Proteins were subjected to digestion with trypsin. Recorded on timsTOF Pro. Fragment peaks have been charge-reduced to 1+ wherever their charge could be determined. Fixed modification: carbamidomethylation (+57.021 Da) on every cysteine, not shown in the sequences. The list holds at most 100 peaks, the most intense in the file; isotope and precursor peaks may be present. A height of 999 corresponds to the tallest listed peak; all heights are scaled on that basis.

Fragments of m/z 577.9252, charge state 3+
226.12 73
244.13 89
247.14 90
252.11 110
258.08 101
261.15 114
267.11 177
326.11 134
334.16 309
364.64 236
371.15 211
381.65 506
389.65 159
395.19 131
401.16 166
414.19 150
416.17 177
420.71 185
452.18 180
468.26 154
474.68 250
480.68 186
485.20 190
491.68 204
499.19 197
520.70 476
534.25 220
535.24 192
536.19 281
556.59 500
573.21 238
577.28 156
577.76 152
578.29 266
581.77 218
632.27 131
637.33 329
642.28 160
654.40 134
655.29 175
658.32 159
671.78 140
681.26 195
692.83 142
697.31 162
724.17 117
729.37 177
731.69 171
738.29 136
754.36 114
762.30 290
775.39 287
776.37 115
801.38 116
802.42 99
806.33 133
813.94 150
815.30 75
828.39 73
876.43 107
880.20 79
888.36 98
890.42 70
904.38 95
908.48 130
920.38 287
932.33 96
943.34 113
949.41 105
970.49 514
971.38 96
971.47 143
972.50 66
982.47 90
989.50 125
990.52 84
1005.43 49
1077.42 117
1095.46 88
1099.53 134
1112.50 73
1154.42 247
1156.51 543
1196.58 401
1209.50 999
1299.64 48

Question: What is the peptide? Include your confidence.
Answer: M(+15.99)NHHPEWFNVYNK
How sure: secure

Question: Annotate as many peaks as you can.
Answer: 261.15 [y2], 637.33 [y5], 970.49 [y7], 1099.53 [y8], 1196.58 [y9], 536.19 [b4], 762.30 [b6], 381.65 [b6++], 474.68 [b7++], 1095.46 [b8], 1209.50 [b9], 244.13 [y2-NH3], 658.32 [y10-H2O++], 1077.42 [b8-H2O], 371.15 [a3], 556.59 [parent-CH4SO+++]

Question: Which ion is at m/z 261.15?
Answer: Ion: y2. m/z: 261.15. Corresponds to the last 2 residues (NK), charge 1+.

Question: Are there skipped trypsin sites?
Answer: No.

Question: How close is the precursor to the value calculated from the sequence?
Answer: m/z calculated: 577.9281. Resulting error: -5.0 ppm.

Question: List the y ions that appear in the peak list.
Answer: y2, y5, y7, y8 and y9.